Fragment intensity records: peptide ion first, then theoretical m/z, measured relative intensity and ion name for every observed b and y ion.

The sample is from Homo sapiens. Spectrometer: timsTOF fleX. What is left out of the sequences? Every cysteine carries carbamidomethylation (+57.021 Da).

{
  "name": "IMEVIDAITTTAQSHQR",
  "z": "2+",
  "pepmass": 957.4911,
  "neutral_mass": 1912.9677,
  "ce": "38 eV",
  "mass": [374.174,473.243,527.268,586.327,655.327,701.354,726.364,772.391,885.475,928.460,1029.507,1142.591,1328.655,1540.808],
  "I": [16,100,78,81,29,70,91,97,99,81,78,78,19,36],
  "ann": ["b3","b4","y4","b5","y5","b6","y6","b7","b8","y8","y9","y10","y12","y14"]
}

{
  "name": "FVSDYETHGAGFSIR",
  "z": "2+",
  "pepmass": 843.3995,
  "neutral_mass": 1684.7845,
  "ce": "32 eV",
  "mass": [612.266,650.362,707.383,741.309,844.442,945.490,979.416,1107.474,1237.596],
  "I": [100,73,65,58,51,90,27,38,56],
  "ann": ["b5","y6","y7","b6","y8","y9","b8","b10","y11"]
}

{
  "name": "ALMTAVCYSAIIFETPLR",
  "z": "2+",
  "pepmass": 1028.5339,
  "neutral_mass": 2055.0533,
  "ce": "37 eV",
  "mass": [385.256,417.217,486.303,488.254,587.322,747.353,762.414,875.499,910.416,988.583,1059.620,1068.485,1146.652,1181.569,1294.653,1309.715,1441.722,1469.746,1570.764],
  "I": [100,44,54,9,62,39,59,89,34,39,49,85,54,61,9,72,48,52,9],
  "ann": ["y3","b4","y4","b5","b6","b7","y6","y7","b8","y8","y9","b10","y10","b11","b12","y11","b13","y12","b14"]
}

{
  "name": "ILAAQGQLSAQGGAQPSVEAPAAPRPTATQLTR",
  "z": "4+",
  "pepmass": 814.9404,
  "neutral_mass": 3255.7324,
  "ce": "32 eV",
  "mass": [369.250,497.308,554.330,682.388,690.391,725.910,790.431,795.472,839.965,882.504,883.481,932.008,953.541,1081.600,1088.577,1138.621,1195.643,1266.680,1370.723,1394.739],
  "I": [40,27,33,17,75,48,73,40,49,34,47,100,75,16,36,17,40,8,6,38],
  "ann": ["b4","b5","b6","b7","y13++","y14++","y15++","b8","y16++","b9","y17++","y18++","b10","b11","y22++","b12","b13","b14","b29++","b15"]
}

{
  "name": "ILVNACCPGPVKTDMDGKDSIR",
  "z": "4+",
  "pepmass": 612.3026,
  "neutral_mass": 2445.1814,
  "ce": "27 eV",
  "mass": [326.244,338.193,461.227,490.262,633.311,675.378,731.372,759.883,808.409,921.446,968.440,1003.958,1036.473,1036.484,1060.980,1137.521],
  "I": [60,63,63,31,40,69,29,100,91,44,43,62,18,14,37,39],
  "ann": ["b3","y6++","y8++","y4","y11++","y6","y13++","y14++","y15++","y8","y17++","y18++","y9","b19++","y19++","y10"]
}

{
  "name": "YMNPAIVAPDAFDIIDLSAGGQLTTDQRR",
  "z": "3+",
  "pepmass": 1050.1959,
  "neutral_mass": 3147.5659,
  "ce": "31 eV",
  "mass": [690.328,789.396,860.433,1180.596,1230.130],
  "I": [92,85,76,100,99],
  "ann": ["b6","b7","b8","y22++","y23++"]
}

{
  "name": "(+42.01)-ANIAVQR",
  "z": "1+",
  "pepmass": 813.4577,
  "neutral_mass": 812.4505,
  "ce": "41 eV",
  "mass": [303.178,341.182,412.219,473.283,511.287],
  "I": [55,100,63,66,53],
  "ann": ["y2","b3","b4","y4","b5"]
}

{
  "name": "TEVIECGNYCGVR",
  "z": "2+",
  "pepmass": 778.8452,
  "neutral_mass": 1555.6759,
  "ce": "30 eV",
  "mass": [330.166,443.250,491.239,654.303,732.323,768.346,789.345,825.367,985.398,1114.440,1226.482,1227.525,1382.572],
  "I": [82,89,71,17,97,65,100,81,71,33,53,43,43],
  "ann": ["b3","b4","y4","y5","b6","y6","b7","y7","y8","y9","b10","y10","b12"]
}

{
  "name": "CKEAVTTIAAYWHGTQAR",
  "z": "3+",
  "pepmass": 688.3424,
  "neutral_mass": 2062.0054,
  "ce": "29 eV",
  "mass": [289.133,418.175,489.213,509.746,532.284,588.281,604.803,669.343,687.849,689.329,738.373,787.907,823.426,855.422,887.947,903.460,974.498,1018.485,1089.522,1160.560,1394.677],
  "I": [25,23,29,37,20,14,29,31,48,100,55,32,38,30,32,19,42,25,16,18,12],
  "ann": ["b2","b3","b4","y8++","y5","b5","b11++","y6","y12++","b6","y13++","y14++","y15++","y7","y16++","b8","b9","y8","y9","y10","b12"]
}

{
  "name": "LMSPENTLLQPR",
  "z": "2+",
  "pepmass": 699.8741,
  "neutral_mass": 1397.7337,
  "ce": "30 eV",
  "mass": [245.132,429.217,513.314,727.446,841.489,886.434,1067.584],
  "I": [84,100,72,49,33,59,52],
  "ann": ["b2","b4","y4","y6","y7","b8","y9"]
}

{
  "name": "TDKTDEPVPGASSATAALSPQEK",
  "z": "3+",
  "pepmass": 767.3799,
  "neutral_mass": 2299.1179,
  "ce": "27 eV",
  "mass": [501.267,556.267,588.299,643.299,678.818,701.383,707.862,764.860,772.420,800.378,843.457,856.921,886.415,900.437,944.505,1012.992,1356.628],
  "I": [39,45,57,53,55,73,83,64,42,61,8,60,39,100,31,35,14],
  "ann": ["y4","b11++","y5","b13++","b14++","y6","y15++","b16++","y7","b17++","y8","b18++","b8","b19++","y9","b21++","b14"]
}

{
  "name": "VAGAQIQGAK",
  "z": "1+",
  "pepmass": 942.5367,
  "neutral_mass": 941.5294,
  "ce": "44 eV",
  "mass": [403.230,516.314,644.373,668.373,725.394,772.431,796.431],
  "I": [53,100,57,96,58,89,68],
  "ann": ["y4","y5","y6","b7","b8","y8","b9"]
}

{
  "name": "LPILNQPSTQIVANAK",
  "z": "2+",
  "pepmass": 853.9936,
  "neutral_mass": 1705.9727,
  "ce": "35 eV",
  "mass": [324.228,332.193,403.230,437.312,551.355,679.414,844.489,1028.573,1205.689,1270.675,1304.757,1375.794],
  "I": [89,76,66,41,100,62,59,70,95,51,12,42],
  "ann": ["b3","y3","y4","b4","b5","b6","y8","y10","b11","y12","b12","b13"]
}

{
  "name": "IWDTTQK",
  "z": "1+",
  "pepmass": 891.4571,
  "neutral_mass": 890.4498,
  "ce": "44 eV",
  "mass": [275.171,300.171,376.219,415.198,477.267,592.294,617.293,745.352,778.373],
  "I": [90,83,59,88,100,69,39,21,40],
  "ann": ["y2","b2","y3","b3","y4","y5","b5","b6","y6"]
}